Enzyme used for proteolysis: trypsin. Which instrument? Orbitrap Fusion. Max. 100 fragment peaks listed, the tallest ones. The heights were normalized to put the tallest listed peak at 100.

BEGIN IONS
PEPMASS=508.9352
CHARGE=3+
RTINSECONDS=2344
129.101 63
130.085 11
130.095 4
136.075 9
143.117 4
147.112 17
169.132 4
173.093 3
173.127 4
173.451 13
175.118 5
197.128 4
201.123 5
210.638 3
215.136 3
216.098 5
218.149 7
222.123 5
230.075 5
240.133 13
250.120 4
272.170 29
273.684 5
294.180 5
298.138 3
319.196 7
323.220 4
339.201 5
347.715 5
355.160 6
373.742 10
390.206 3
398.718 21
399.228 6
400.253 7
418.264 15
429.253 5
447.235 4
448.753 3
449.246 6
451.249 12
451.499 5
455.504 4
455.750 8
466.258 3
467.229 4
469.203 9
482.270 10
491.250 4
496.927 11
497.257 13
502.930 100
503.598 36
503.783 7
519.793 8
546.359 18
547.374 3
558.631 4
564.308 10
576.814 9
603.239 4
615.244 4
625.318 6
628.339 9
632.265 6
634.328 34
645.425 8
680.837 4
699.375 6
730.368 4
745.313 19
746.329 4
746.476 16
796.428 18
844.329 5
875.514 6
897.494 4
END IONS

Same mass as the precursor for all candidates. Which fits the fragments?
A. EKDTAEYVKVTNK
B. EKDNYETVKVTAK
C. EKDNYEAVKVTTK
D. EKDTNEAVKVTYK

Option B: EKDNYETVKVTAK. Looking at matched b and y ions, we get 3 for A, 14 for B, 7 for C and 3 for D.

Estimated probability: 0.99
Peak assignments:
* 129.10 = y1-H2O
* 130.09 = y1-NH3
* 136.08 = Imm-Y
* 147.11 = y1
* 173.09 = int(TA)
* 201.12 = y2-NH3
* 218.15 = y2
* 230.08 = int(DN)
* 240.13 = b2-H2O
* 273.68 = y5²⁺
* 319.20 = y3
* 323.22 = y6²⁺
* 355.16 = b3-H2O
* 373.74 = y7²⁺
* 400.25 = y4-H2O
* 418.26 = y4
* 429.25 = y8-H2O²⁺
* 469.20 = b4-H2O
* 502.93 = precursor-H2O³⁺
* 519.79 = y9²⁺
* 546.36 = y5
* 576.81 = y10²⁺
* 625.32 = y11-H2O²⁺
* 632.27 = b5-H2O
* 634.33 = y11²⁺
* 645.43 = y6
* 680.84 = b12-H2O²⁺
* 746.48 = y7
* 875.51 = y8